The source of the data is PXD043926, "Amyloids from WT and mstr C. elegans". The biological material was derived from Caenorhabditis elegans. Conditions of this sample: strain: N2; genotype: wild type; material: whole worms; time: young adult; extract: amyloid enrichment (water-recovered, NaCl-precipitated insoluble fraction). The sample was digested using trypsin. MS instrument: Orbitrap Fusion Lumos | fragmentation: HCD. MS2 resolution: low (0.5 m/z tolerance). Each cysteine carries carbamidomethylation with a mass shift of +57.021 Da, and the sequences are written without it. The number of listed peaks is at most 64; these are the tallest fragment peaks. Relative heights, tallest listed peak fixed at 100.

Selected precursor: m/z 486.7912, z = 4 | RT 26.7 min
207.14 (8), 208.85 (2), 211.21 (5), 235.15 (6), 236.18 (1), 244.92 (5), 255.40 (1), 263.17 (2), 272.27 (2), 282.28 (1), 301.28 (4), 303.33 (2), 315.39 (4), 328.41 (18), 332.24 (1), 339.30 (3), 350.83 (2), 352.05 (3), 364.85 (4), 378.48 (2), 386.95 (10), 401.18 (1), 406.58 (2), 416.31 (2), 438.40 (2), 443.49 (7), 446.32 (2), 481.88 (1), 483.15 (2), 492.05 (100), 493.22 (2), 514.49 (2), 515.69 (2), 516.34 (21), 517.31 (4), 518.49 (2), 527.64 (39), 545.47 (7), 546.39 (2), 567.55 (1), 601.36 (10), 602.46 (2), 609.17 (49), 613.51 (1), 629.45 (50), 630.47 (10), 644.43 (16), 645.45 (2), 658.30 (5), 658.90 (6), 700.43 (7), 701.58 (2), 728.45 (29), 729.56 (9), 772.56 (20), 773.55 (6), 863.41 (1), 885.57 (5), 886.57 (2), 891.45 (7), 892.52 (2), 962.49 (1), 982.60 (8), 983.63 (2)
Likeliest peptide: DRPFLVYAPIKVEIKR
ID confidence: firm, 99%
Matched intensity: 82% | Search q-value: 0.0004 | Taxon: Caenorhabditis elegans | Precursor neutral mass: 1943.136 Da | Residues whose order the peaks leave open: D1-R2, P3-F4, I14-R16
Marked peaks: 272.27: b2, 315.39: b5²⁺, 328.41: y8³⁺, 364.85: b6²⁺, 386.95: y6²⁺, 416.31: y3, 443.49: y7²⁺, 446.32: b7²⁺, 492.05: y8²⁺, 516.34: b4, 517.31: b4 13C, 527.64: y9²⁺, 545.47: y4, 546.39: y4 13C, 601.36: a5, 609.17: y10²⁺, 629.45: b5, 630.47: b5 13C, 644.43: y5, 645.45: y5 13C, 728.45: b6, 729.56: b6 13C, 772.56: y6, 773.55: y6 13C, 891.45: b7, 892.52: b7 13C, 982.60: y8, 983.63: y8 13C